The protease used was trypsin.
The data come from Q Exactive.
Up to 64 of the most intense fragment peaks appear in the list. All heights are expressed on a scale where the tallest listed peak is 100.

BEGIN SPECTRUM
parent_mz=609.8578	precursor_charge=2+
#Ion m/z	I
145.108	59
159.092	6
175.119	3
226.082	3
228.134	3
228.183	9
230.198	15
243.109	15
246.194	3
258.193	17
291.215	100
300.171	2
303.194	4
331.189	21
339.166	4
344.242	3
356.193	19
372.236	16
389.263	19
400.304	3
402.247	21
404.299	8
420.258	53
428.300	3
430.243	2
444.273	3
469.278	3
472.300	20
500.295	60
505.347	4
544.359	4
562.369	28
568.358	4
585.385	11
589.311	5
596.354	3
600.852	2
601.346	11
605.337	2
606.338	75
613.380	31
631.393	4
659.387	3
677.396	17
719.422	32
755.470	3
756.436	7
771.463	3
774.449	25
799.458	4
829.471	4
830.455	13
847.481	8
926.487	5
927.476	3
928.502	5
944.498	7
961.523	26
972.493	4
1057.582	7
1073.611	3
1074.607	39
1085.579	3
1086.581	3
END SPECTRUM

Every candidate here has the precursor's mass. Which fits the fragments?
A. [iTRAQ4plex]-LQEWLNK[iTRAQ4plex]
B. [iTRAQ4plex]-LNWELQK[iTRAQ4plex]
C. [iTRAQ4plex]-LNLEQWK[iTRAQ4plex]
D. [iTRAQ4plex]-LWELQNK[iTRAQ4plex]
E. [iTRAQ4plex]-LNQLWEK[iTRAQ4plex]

Pick E, [iTRAQ4plex]-LNQLWEK[iTRAQ4plex]. Matched b and y ions per candidate: 4 for A, 6 for B, 6 for C, 5 for D and 12 for E.

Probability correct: 99%
Assigned peaks:
291.215  y1
420.258  y2
606.338  y3
719.422  y4
847.481  y5
961.523  y6
258.193  b1
372.236  b2
500.295  b3
613.380  b4
799.458  b5
928.502  b6
402.247  y2-H2O
589.311  y3-NH3
829.471  y5-H2O
830.455  y5-NH3
944.498  y6-NH3
596.354  b4-NH3
230.198  a1
344.242  a2
472.300  a3
585.385  a4
771.463  a5
600.852  precursor-H2O^2+
601.346  precursor-NH3^2+
243.109  int NQ
300.171  int LW
356.193  int NQL
159.092  imm W
145.108  intact tag